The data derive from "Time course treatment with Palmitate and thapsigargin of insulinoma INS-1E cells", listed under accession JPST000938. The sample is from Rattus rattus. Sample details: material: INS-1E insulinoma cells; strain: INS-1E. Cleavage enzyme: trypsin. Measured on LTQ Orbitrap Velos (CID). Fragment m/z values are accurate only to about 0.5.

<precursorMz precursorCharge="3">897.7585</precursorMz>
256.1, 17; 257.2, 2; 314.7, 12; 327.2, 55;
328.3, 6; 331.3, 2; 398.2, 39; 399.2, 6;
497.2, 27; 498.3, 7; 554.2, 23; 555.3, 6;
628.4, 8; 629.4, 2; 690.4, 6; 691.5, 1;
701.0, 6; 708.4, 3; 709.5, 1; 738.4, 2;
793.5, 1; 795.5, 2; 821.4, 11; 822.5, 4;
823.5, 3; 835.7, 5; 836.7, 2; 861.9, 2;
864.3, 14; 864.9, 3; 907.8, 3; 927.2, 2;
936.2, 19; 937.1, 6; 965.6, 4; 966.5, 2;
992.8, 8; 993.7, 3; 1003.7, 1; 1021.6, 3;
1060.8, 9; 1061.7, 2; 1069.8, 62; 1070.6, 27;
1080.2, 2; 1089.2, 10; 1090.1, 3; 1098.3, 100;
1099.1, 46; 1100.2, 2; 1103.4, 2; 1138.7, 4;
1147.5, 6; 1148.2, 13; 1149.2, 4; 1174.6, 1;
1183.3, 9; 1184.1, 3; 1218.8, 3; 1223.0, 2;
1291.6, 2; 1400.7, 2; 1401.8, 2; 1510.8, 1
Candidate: (ac)-AAAAAVGPGLGSGPGDSPEGSEADAPERR
Conf.: 90%
Modified residues: acetylation on the N-terminus
Elemental formula: C110H175N35O44
Calculated mass: 2690.2532 Da
Measured neutral mass: 2690.254 Da
Residues the ladder does not order: A1-A3, P8-G9, G11-S12, G13-D16, S17-D24, A25-E27
Assigned peaks:
- y_23^2, 1098.3
- y_22^2, 1069.8
- b_4, 327.2
- b_5, 398.2
- b_6, 497.2
- b_7, 554.2
- y_19^2, 936.2
- b_3, 256.1
- y_17^2, 864.3
- y_5^2, 314.7
- b_10, 821.4
- y_23-18^2, 1089.2
- y_22-18^2, 1060.8
- y_25^2, 1183.3
- y_5, 628.4
- b_6 iso1, 498.3
- y_24^2, 1147.5
- b_7 iso1, 555.3
- b_5 iso1, 399.2
- y_13^2, 701.0
- y_24-18^2, 1138.7
- b_12, 965.6
- y_26^2, 1218.8
- b_9, 708.4
- y_5 iso1, 629.4
- y_2, 331.3
- b_16, 1291.6
- b_12 iso1, 966.5
- y_13 iso1, 1401.8
- y_13, 1400.7
- b_9 iso1, 709.5